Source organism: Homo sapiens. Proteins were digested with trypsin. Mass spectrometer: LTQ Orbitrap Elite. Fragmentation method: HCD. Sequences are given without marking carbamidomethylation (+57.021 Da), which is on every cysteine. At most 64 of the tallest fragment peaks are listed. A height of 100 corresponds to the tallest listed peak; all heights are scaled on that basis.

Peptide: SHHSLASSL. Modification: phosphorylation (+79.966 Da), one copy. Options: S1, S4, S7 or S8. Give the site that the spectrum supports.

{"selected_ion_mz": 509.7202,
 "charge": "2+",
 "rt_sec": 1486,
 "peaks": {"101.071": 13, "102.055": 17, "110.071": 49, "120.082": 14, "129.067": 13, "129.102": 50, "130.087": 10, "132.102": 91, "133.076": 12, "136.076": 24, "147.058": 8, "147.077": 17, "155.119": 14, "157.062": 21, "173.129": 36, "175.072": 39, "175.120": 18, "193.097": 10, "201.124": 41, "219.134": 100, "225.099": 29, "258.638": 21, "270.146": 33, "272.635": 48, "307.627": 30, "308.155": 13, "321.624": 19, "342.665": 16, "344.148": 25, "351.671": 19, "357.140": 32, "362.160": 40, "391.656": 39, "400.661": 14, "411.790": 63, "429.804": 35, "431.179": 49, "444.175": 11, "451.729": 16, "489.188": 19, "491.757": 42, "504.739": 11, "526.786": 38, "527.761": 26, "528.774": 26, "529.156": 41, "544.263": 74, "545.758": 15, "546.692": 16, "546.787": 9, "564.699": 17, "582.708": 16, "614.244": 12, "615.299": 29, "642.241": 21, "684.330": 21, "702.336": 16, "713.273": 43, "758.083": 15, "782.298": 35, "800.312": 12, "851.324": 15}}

The modified residue is S4: SHHS[Phospho]LASSL. S4 accounts for b2 at 225.099 and b3 at 362.160, which S1 cannot do. b6++ at 357.140, b4 at 529.156 and b6 at 713.273 can be explained by S4 but not by S7. Fits S4, not S8: y2 at 219.134, b4 at 529.156 and b6 at 713.273.

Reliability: 99%
Identified fragments:
132.102: y1
219.134: y2
225.099: b2
362.160: b3
529.156: b4
642.241: b5
321.624: b5++
713.273: b6
357.140: b6++
800.312: b7
400.661: b7++
444.175: b8++
201.124: y2-H2O
344.148: b3-H2O
431.179: b4-H3PO4
544.263: b5-H3PO4
272.635: b5-H3PO4++
615.299: b6-H3PO4
308.155: b6-H3PO4++
702.336: b7-H3PO4
782.298: b7-H2O
351.671: b7-H3PO4++
391.656: b7-H2O++
614.244: a5
147.077: int SS-CO
157.062: int SS-H2O
175.072: int SS
489.188: int HS[Phospho]LA
110.071: immonium H